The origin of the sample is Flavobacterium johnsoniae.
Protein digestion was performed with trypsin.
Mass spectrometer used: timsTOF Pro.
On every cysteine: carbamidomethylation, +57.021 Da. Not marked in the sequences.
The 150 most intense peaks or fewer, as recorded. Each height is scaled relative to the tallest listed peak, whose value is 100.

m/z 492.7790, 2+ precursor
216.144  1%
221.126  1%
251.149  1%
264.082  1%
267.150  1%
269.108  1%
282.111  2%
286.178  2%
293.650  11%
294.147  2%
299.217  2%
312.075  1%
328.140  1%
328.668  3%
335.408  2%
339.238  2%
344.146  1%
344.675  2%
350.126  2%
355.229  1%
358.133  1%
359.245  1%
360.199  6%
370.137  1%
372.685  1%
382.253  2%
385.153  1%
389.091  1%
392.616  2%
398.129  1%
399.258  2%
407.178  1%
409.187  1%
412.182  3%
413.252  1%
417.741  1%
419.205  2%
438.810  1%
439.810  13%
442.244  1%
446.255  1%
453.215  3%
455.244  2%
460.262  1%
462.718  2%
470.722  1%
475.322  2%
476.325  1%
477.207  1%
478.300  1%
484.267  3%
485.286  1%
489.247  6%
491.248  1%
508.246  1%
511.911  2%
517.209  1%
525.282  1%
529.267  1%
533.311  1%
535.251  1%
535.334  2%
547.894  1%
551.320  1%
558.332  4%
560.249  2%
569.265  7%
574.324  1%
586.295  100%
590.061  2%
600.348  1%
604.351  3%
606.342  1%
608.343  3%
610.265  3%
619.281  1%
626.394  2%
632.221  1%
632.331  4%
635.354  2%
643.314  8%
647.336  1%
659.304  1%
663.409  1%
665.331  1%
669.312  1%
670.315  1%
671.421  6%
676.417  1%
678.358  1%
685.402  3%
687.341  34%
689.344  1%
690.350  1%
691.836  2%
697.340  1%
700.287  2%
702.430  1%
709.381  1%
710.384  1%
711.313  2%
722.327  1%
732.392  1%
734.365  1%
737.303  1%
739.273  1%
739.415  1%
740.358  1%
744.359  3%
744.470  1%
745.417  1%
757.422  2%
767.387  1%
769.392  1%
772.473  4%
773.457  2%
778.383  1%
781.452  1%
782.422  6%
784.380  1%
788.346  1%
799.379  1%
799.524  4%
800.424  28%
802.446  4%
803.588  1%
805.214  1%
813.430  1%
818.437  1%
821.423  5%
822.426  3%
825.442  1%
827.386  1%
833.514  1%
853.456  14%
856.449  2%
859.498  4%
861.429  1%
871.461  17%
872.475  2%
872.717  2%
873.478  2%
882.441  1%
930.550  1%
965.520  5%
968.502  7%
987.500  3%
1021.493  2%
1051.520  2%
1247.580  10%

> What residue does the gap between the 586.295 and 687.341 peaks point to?
The observed gap, 101.046, agrees with the residue mass of threonine (T), 101.048.

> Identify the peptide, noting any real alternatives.
IALTPEANR (99%)

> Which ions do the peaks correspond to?
mz,ion
286.178,internal ALT
293.650,y5²⁺
360.199,y3
399.258,b4
412.182,internal PEAN
478.300,b5-H2O
484.267,parent-NH3²⁺
569.265,y5-NH3
586.295,y5
687.341,y6
782.422,y7-H2O
800.424,y7
853.456,y8-H2O
871.461,y8

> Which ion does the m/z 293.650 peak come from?
The signal at m/z 293.650 corresponds to y5²⁺, namely the last 5 residues (PEANR), charge 2+.